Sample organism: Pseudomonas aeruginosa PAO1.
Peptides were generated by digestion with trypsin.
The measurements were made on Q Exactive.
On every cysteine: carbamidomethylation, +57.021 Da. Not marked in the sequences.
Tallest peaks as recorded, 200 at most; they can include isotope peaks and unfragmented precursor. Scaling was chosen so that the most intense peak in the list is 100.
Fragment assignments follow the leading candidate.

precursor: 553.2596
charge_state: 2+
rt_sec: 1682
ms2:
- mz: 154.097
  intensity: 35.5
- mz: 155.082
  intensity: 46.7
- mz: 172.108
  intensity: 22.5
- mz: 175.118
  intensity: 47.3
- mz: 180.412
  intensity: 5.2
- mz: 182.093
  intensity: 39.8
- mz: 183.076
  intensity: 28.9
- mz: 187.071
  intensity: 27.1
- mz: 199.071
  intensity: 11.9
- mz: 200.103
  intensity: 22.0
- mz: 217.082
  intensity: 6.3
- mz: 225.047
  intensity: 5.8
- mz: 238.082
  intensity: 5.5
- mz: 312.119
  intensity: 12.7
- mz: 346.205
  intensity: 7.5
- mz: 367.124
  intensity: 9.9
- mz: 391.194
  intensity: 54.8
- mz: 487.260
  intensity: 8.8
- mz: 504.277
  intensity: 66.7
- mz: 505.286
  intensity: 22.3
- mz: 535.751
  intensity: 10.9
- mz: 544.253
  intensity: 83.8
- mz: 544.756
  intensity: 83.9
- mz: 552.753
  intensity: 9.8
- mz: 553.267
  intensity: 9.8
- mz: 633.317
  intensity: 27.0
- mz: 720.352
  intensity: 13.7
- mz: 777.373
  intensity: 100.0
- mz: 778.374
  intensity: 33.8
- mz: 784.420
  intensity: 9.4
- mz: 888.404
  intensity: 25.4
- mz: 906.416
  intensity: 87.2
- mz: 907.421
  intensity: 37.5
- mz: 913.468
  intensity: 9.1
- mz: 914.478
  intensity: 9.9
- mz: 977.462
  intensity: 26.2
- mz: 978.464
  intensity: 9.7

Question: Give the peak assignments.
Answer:
y1	175.118
y3	391.194
y4	504.277
y5	633.317
y6	720.352
y7	777.373
y8	906.416
y9	977.462
b2	200.103
y8-H2O	888.404
b2-H2O	182.093
b2-NH3	183.076
b3-NH3	312.119
a2	172.108
precursor-H2O 2+	544.253
internal EG	187.071
internal SE-H2O	199.071
internal SE	217.082
y4 13C	505.286
precursor-H2O 2+ 13C	544.756
y7 13C	778.374
y8 13C	907.421
y9 13C	978.464

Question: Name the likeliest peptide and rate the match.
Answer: QAEGSELSER [99%]